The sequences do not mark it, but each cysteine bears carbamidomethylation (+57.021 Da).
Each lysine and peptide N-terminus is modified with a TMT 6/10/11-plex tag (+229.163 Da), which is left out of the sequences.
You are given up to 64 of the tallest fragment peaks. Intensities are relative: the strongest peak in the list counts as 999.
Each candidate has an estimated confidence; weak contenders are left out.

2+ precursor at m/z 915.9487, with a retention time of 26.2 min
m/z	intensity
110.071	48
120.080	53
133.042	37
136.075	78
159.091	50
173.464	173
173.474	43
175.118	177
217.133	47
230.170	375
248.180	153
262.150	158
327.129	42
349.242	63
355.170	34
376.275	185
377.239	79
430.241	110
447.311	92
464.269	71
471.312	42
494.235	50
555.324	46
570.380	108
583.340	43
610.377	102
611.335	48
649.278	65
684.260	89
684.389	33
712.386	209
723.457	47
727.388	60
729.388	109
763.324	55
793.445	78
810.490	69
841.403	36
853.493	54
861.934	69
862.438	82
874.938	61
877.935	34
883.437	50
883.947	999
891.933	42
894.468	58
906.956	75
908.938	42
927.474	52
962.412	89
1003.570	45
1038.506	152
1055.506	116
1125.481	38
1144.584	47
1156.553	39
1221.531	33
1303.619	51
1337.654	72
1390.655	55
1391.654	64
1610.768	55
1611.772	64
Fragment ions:
120.080	imm(F)
175.118	y(1)
230.170	cleaved tag
349.242	a(1)
377.239	b(1)
430.241	y(4)-CH4SO
464.269	b(2)
494.235	y(4)
583.340	a(3)
611.335	b(3)
684.389	a(4)
712.386	b(4)
729.388	y(7)-CH4SO
883.947	precursor-CH4SO^2+
1038.506	b(7)
1055.506	y(10)-CH4SO
1156.553	y(11)-CH4SO
1303.619	y(12)-CH4SO
1337.654	b(10)
1390.655	y(13)-CH4SO
1391.654	y(13)-CH4SO M+1
Peptide candidates:
  FSFTPNDIADM(ox)TAR: 0.99
Modified residues: oxidation on M11
Molecular formula: C77[13C]4H124N19[15N]O26S
Theoretical neutral mass: 1829.8821 Da
Matched intensity: 50%
Cleavages seen: 7 of 13
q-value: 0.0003
Protein match: Putative lipid-binding protein (CTHT_0056130, G0SC68)
Precursor neutral mass: 1829.883 Da
Residues whose order the peaks leave open: P5-D7, I8-D10, M11-A13

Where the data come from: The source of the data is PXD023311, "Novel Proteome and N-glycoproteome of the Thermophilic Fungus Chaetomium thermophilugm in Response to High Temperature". The sample was sourced from Thermochaetoides thermophila. Sample conditions: strain: CGMCC 3.17990; material: mycelium; medium: CCM medium; time: 3 days growth; temperature: 30, 50 and 55 °C mixed in one TMT set; fraction: 4. Proteins were digested with trypsin. The instrument was Q Exactive Plus, and the fragmentation method was HCD.